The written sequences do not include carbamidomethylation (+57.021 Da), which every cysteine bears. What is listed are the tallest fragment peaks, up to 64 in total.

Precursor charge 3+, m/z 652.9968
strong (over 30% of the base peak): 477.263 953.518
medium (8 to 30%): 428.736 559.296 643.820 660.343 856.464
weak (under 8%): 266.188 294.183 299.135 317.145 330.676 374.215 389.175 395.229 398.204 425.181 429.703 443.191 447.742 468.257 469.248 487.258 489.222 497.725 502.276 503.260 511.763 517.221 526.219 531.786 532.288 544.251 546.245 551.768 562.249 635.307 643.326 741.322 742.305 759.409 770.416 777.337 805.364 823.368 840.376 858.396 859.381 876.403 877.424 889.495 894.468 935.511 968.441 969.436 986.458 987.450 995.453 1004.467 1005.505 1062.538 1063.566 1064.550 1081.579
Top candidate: GSGSTATNTVQPPVTGGAAQR 99%
Modified residues: none
Theoretical neutral mass: 1955.9661 Da
Intensity explained: 73%
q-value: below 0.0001
Source protein: DUF676 domain-containing protein (MXAN_3283, Q1D791)
Protein positions: 24-44
Protein's organism: Myxococcus xanthus
Order not fixed by the main ion series: G1-T7, N8-T9, G17-A18, A19-R21
Marked peaks: {"294.183": "internal PPV", "299.135": "internal TNT-H2O", "317.145": "internal TNT", "330.676": "y7++", "374.215": "y3", "395.229": "internal PPVT", "428.736": "y9++", "443.191": "b6-H2O", "468.257": "y10-H2O++", "477.263": "y10++", "502.276": "y5", "532.288": "y11-H2O++", "559.296": "y6", "562.249": "b7", "660.343": "y7", "759.409": "y8", "777.337": "b9", "856.464": "y9", "858.396": "b10-H2O", "859.381": "b10-NH3", "876.403": "b10", "935.511": "y10-H2O", "953.518": "y10", "986.458": "b11-H2O", "1004.467": "b11", "1063.566": "y11-H2O", "1064.550": "y11-NH3", "1081.579": "y11"}

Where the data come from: The specimen is from Myxococcus xanthus DK 1622. Experimental condition: strain: DK1622 background; material: cells. The proteins had been digested by trypsin. Data were collected with HCD fragmentation on Orbitrap Exploris 480.